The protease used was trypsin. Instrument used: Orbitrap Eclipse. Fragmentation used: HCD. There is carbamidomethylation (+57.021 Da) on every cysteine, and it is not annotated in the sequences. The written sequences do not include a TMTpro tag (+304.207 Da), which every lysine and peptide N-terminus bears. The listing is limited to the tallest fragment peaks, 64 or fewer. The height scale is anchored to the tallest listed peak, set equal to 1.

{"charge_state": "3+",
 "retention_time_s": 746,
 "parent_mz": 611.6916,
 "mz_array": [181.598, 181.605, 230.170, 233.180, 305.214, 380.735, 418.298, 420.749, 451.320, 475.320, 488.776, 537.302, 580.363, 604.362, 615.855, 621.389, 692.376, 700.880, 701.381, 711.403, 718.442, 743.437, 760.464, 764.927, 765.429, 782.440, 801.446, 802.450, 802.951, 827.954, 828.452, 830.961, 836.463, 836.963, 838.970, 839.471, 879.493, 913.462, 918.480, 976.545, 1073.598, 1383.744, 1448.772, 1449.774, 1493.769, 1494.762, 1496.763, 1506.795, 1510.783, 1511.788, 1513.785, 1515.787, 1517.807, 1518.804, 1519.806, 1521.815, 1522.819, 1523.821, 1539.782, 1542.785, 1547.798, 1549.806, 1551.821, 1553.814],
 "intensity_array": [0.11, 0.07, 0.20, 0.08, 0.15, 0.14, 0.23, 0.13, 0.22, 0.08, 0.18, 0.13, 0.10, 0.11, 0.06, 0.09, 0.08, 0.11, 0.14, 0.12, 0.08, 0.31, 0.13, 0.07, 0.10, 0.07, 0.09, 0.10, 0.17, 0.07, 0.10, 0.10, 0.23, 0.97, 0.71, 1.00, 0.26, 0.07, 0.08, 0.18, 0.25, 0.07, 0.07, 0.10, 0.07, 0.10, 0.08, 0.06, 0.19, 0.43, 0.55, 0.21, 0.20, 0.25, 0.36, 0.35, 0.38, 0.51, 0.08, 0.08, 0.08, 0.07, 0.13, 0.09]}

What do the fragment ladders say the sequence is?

The precursor m/z of 611.6916 at charge 3+ translates to a neutral mass of 1832.053 Da.

We read the y series from the C-terminus, starting from water plus a proton (19.018):
y1 451.320: +432.302 = K(+304.21)
y2 580.363: +129.043 = E
y3 711.403: +131.040 = M
y4 782.440: +71.037 = A
y5 879.493: +97.053 = P
y6 976.545: +97.052 = P
y7 1073.598: +97.053 = P
MH+ - last y ion: 759.46 = a gap, not read here

b-ion series, N-terminus onward, starting at 1.007 (a proton):
b1 418.298: +417.291 = L/I with the terminal +304.21
b2 475.320: +57.022 = G
b3 604.362: +129.042 = E
b4 760.464: +156.102 = R

Matched peptide: LGERPPPAMEK. Calculated mass: 1832.048 Da. The mass differences alone cannot distinguish L from I.

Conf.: 0.99
Peak identities: 305.214 (intact tag), 380.735 (b4++), 418.298 (b1+), 420.749 (b5-NH3++), 451.320 (y1+), 475.320 (b2+), 488.776 (y6++), 537.302 (y7++), 580.363 (y2+), 604.362 (b3+), 711.403 (y3+), 743.437 (b4-NH3+), 760.464 (b4+), 782.440 (y4+), 879.493 (y5+), 976.545 (y6+), 1073.598 (y7+)